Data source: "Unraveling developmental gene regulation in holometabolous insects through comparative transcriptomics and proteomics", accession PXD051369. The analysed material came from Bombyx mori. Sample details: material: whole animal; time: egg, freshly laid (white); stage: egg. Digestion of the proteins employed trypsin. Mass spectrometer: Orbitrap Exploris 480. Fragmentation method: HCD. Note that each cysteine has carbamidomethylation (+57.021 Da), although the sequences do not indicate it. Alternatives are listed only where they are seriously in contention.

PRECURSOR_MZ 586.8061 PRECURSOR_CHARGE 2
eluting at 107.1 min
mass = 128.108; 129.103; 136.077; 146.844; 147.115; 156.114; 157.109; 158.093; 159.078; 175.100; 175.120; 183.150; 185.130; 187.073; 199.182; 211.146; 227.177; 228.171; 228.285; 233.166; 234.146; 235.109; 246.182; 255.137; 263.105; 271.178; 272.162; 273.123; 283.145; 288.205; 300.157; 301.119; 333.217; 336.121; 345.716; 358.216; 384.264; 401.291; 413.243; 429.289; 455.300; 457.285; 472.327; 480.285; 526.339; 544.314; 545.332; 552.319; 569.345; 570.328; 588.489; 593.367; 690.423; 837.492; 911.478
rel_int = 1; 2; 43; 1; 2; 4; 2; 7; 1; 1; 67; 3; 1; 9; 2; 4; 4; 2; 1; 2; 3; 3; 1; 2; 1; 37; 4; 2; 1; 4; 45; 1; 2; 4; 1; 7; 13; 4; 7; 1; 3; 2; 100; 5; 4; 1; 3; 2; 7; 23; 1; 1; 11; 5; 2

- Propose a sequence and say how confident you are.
  1) DGYFPIFVSK [firm, 99%]

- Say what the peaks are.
  129.103 is y1-H2O; 136.077 is imm. Y; 147.115 is y1; 234.146 is y2; 333.217 is y3; 336.121 is b3; 345.716 is y6²⁺; 480.285 is y4; 593.367 is y5; 690.423 is y6; 837.492 is y7

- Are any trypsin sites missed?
  No, none.

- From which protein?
  Bifunctional glutamate/proline--tRNA ligase (A0A8R2HP68), residues 1100 to 1109 (other genes whose proteins hold it: 1).

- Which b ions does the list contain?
  b3.

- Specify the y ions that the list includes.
  y1, y2, y3, y4, y5, y6 and y7.